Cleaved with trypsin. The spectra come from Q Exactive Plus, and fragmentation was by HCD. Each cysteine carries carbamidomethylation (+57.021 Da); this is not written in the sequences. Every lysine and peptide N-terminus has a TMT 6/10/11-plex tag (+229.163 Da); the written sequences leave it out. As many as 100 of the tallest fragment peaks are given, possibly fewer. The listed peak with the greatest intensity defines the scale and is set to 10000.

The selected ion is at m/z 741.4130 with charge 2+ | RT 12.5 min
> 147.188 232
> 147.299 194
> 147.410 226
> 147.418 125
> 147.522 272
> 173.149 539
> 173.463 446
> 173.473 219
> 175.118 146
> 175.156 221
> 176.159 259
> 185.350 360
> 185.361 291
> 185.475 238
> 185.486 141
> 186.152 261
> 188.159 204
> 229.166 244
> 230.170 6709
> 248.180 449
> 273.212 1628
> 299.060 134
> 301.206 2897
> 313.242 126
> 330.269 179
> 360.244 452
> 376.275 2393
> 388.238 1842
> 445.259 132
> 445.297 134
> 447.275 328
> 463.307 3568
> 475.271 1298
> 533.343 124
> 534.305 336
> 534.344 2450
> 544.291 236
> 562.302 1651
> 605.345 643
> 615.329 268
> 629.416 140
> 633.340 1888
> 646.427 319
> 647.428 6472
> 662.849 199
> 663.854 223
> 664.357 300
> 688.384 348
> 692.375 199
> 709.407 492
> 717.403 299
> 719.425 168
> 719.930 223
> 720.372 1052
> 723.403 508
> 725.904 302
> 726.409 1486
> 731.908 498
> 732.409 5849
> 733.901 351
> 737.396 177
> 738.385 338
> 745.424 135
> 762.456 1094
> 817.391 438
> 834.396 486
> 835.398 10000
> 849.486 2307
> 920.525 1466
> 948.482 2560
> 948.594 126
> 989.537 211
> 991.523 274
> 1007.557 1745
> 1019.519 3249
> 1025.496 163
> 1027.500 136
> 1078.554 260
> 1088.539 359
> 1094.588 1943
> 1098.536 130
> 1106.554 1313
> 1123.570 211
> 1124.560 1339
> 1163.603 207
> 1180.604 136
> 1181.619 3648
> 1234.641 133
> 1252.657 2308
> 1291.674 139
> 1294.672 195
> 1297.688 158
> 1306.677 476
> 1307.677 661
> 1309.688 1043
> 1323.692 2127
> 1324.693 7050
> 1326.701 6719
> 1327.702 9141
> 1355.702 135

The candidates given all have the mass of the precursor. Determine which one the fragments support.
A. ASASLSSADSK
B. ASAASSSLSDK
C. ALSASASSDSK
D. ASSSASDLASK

Choose D, ASSSASDLASK.

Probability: 0.99
Peak annotations: tag ion = 230.170 | a1 = 273.212 | b1 = 301.206 | a2 = 360.244 | y1 = 376.275 | b2 = 388.238 | y2-H2O = 445.297 | a3 = 447.275 | y2 = 463.307 | b3 = 475.271 | a4 = 534.305 | y3 = 534.344 | b4-H2O = 544.291 | b4 = 562.302 | a5 = 605.345 | b5-H2O = 615.329 | y4-H2O = 629.416 | b5 = 633.340 | y4 = 647.428 | a6 = 692.375 | b6 = 720.372 | precursor-H2O²⁺ = 732.409 | y5-NH3 = 745.424 | y5 = 762.456 | b7-H2O = 817.391 | b7 = 835.398 | y6 = 849.486 | y7 = 920.525 | b8 = 948.482 | y8-H2O = 989.537 | a9 = 991.523 | y8 = 1007.557 | b9 = 1019.519 | a10 = 1078.554 | b10-H2O = 1088.539 | y9 = 1094.588 | b10 = 1106.554 | y10-H2O = 1163.603 | y10 = 1181.619